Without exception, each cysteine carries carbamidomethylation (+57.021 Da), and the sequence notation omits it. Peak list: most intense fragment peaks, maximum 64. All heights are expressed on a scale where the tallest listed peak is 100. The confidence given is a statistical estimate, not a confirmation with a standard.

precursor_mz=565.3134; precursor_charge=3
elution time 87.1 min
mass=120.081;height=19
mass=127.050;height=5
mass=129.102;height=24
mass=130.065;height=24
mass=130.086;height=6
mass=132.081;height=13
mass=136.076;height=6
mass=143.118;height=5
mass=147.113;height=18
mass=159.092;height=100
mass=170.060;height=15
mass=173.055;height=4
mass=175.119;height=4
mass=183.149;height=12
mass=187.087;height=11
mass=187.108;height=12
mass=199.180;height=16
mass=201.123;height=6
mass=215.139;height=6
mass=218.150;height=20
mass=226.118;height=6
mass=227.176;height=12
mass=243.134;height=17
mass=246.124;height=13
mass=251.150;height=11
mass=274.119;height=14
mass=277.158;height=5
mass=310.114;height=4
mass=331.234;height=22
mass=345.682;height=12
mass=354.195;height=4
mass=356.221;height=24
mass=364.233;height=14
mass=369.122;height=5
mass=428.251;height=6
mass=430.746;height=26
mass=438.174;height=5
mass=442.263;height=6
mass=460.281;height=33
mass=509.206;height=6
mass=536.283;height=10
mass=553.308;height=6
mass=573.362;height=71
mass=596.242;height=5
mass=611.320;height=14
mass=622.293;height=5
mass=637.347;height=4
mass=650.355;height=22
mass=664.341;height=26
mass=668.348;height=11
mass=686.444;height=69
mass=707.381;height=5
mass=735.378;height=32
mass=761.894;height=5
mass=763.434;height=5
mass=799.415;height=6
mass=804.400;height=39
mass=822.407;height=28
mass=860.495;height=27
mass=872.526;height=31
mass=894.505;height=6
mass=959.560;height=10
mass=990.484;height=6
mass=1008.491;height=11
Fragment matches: 129.102 (y1-H2O); 130.086 (y1-NH3); 147.113 (y1); 159.092 (imm(W)); 173.055 (int. GD); 199.180 (a2); 201.123 (y2-NH3); 215.139 (int. IE-CO); 218.150 (y2); 227.176 (b2); 243.134 (int. IE); 246.124 (int. SW-CO); 251.150 (int. IH); 274.119 (int. SW); 310.114 (int. HGD); 331.234 (y3); 364.233 (b3); 428.251 (y7-NH3 2+); 438.174 (int. HGDQ); 442.263 (y4-H2O); 460.281 (y4); 536.283 (b5); 573.362 (y5); 637.347 (y11 2+); 664.341 (b6); 686.444 (y6); 707.381 (a7); 735.378 (b7); 804.400 (b8-H2O); 822.407 (b8); 872.526 (y7); 959.560 (y8); 990.484 (b9-H2O); 1008.491 (b9)
Best candidate: LIHGDQASWLIEIAK
Reliability: weak
Also possible: LIHGDQASWLIELAK, weak
Precursor neutral mass: 1692.918 Da

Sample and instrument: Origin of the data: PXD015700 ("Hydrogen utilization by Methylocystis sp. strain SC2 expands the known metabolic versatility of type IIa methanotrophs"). Sample organism: Methylocystis hydrogenophila. The sample: strain: SC2; material: cells. The protease here was trypsin. Acquisition was done on Q Exactive.